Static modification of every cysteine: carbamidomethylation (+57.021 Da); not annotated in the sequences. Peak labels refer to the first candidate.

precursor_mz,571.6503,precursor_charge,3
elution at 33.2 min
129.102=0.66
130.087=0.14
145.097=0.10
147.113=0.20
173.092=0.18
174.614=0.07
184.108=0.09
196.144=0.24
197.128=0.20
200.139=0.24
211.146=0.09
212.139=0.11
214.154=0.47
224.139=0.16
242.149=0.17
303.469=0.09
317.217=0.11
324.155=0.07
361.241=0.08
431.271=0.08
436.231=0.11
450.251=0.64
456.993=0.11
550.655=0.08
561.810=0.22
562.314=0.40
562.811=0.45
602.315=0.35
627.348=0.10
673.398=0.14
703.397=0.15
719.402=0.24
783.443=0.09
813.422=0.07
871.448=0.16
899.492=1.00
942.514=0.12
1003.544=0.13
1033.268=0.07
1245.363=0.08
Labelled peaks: y1-H2O (129.102), y1-NH3 (130.087), y1 (147.113), b2-CH4SO (212.139), y3 (317.217), y12++ (627.348), y7 (703.397), y14++ (719.402), y15++ (783.443), y10 (1003.544)
Candidate sequences: {"M[Oxidation]KAIIHDGKSGIEGLK": "strong, 90%"}
Modifications: oxidation on M1 | Formula: C74H129N21O23S | Precursor error: -0.0 ppm | Share of listed intensity explained: 23% | Backbone bonds with an ion: 7 of 15 | Protein: Oxidoreductase (BATR1942_07305, A0ABN3Z8R7) | Location: 1-16 | Precursor neutral mass: 1711.929 Da

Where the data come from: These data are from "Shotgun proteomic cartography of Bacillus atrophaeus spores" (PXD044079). The sample derives from Bacillus atrophaeus ATCC 9372. Recorded for this sample: strain: ATCC 9372; material: spores; extract: SDS-PAGE single band, trypsin digest. Proteins were digested with trypsin. What were the spectra measured on? Q Exactive HF.